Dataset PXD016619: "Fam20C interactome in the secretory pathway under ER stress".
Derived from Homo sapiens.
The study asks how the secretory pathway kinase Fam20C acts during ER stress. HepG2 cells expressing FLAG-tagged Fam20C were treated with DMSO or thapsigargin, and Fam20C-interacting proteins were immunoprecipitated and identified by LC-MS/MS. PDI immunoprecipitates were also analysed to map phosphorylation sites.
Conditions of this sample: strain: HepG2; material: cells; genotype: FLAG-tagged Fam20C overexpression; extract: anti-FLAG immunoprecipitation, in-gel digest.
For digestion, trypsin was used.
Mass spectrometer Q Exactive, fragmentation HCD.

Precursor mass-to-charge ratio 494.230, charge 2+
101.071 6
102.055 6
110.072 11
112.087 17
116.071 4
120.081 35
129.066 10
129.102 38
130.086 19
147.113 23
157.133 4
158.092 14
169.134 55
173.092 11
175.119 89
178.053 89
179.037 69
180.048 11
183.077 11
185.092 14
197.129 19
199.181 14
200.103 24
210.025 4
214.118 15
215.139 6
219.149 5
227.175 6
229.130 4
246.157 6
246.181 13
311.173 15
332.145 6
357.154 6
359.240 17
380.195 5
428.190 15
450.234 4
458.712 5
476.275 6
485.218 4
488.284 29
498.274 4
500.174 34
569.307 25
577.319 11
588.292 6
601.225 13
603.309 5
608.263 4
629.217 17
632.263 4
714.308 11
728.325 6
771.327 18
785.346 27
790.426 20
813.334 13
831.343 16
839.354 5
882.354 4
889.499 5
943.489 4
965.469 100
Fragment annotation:
| m/z | ion |
|---|---|
| 175.119 | y1 +R |
| 246.157 | y2 +A |
| 359.240 | y3 +L |
| 488.284 | y4 +E |
| 458.712 | y7++ +QYD[Cation:Na] |
| 200.103 | b2 +AQ |
| 500.174 | b4 +YD[Cation:Na] |
| 629.217 | b5 +E |
| 813.334 | b7 +LA |
| 158.092 | y1-NH3 |
| 229.130 | y2-NH3 |
| 608.263 | y5-NH3 |
| 771.327 | y6-NH3 |
| 183.077 | b2-NH3 |
| 601.225 | a5 |
| 785.346 | a7 |
| 485.218 | prec-H2O++ |
| 101.071 | imm. Q |
| 102.055 | imm. E |
| 112.087 | imm. R-NH3 |
Proposed peptide: AQYDELAR + a sodium ion in place of a proton (+21.982 Da) (site open)
Estimated confidence: 90%
Organism: Homo sapiens
Measured neutral mass: 986.445 Da